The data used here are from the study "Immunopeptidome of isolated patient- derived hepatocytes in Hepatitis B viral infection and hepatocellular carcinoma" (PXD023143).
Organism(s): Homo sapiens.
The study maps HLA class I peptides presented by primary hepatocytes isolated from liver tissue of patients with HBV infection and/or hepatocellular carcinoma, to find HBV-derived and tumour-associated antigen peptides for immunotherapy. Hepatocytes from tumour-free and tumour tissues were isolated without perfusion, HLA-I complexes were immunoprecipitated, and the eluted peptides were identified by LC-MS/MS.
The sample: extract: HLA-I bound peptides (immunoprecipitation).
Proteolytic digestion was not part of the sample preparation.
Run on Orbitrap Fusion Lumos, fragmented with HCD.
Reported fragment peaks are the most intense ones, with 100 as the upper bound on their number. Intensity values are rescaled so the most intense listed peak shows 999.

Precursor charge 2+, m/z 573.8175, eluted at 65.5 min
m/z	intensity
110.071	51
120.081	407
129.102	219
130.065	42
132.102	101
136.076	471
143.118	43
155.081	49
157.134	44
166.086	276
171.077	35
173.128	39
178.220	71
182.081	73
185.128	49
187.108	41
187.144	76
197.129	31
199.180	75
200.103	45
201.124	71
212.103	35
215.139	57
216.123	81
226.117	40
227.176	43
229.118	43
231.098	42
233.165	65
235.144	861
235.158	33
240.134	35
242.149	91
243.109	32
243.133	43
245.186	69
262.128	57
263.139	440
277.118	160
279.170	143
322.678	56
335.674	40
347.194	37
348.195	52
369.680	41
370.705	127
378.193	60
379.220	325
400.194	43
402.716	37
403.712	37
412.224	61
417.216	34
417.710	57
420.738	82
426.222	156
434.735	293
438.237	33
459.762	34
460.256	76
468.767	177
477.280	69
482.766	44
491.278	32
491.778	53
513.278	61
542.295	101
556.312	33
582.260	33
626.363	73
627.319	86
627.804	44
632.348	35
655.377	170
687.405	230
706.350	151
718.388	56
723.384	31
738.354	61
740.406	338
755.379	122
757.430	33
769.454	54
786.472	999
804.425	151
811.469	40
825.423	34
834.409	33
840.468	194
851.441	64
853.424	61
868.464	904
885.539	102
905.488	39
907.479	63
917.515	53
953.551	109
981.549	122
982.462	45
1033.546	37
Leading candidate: IQRDLNQLF
Chance of being right: 0.99
Modified residues: none
Theoretical neutral mass: 1145.6193 Da
Bond coverage: 7 of 8
Protein: ELKS/Rab6-interacting/CAST family member 1 (ERC1, Q8IUD2)
Order taken from the database: R3-D4
Marked peaks: 120.081 imm F | 166.086 y(1)+ | 242.149 b(2)+ | 279.170 y(2)+ | 370.705 b(6)++ | 400.194 int(QRD) | 426.222 b(7)-NH3++ | 434.735 b(7)++ | 482.766 b(8)-NH3++ | 491.278 b(8)++ | 513.278 b(4)+ | 626.363 b(5)+ | 723.384 b(6)-NH3+ | 740.406 b(6)+ | 840.468 a(7)+ | 851.441 b(7)-NH3+ | 868.464 b(7)+ | 905.488 y(7)+ | 953.551 a(8)+ | 981.549 b(8)+ | 1033.546 y(8)+